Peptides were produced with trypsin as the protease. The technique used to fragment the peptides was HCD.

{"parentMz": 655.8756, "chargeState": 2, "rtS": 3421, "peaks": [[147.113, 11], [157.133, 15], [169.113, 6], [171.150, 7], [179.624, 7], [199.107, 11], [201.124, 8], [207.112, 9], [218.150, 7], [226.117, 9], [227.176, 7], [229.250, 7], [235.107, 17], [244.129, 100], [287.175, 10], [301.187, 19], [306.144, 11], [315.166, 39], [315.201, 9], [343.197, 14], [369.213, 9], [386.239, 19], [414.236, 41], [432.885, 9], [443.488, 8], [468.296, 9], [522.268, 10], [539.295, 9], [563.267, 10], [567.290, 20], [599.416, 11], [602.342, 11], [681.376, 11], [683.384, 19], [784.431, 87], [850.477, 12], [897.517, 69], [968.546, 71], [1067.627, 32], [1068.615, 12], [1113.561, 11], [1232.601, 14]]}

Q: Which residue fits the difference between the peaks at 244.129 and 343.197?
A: The spacing of 99.068 matches valine (V), whose residue mass is 99.068.

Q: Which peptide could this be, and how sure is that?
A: SGVVAITTNHIAK
Conf.: firm, 99%

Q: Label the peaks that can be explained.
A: 147.113 y1 | 201.124 y2-17 | 218.150 y2 | 226.117 b3-18 | 244.129 b3 | 315.201 a4 | 343.197 b4 | 386.239 a5 | 414.236 b5 | 468.296 y4 | 683.384 y6 | 784.431 y7 | 897.517 y8 | 968.546 y9 | 1067.627 y10

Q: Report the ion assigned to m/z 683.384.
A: The peak at m/z 683.384 comes from y6, that is, the last 6 residues (TNHIAK), charge 1+.